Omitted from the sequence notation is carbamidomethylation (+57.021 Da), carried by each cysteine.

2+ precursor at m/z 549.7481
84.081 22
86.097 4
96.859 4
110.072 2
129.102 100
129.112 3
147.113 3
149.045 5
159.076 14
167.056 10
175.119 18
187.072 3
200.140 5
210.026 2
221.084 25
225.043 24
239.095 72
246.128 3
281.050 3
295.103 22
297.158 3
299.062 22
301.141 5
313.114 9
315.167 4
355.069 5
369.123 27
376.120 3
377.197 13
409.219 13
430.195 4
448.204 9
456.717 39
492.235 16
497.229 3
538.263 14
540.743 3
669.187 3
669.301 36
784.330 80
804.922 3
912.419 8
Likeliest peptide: DAKDMEYAR, probability 0.99
Mods: none
Formula: C45H71N13O17S
Calculated monoisotopic mass: 1097.4812 Da
Mass error: +0.4 ppm
Intensity explained: 44%
Bonds covered: 7 of 8
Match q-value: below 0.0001
Protein match: Pyruvate kinase (pykA, Q9HW72)
Residues: 198-206
Residues whose order the peaks leave open: Y7-A8
Peak annotations: immonium K-NH3 at 84.08 | immonium R at 129.11 | a2 at 159.08 | y1 at 175.12 | b2 at 187.07 | b3-H2O at 297.16 | b3 at 315.17 | int DME at 376.12 | y3 at 409.22 | b4 at 430.20 | y7-NH3^2+ at 448.20 | y7^2+ at 456.72 | y8^2+ at 492.24 | y4 at 538.26 | precursor-H2O^2+ at 540.74 | y5 at 669.30 | y6 at 784.33 | y7 at 912.42

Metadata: This sample is of Pseudomonas aeruginosa PAO1 origin. The sample: strain: PAO1; material: cell lysate; medium: iron-starvation medium. Cleavage enzyme: trypsin. Mass spectrometer: Q Exactive.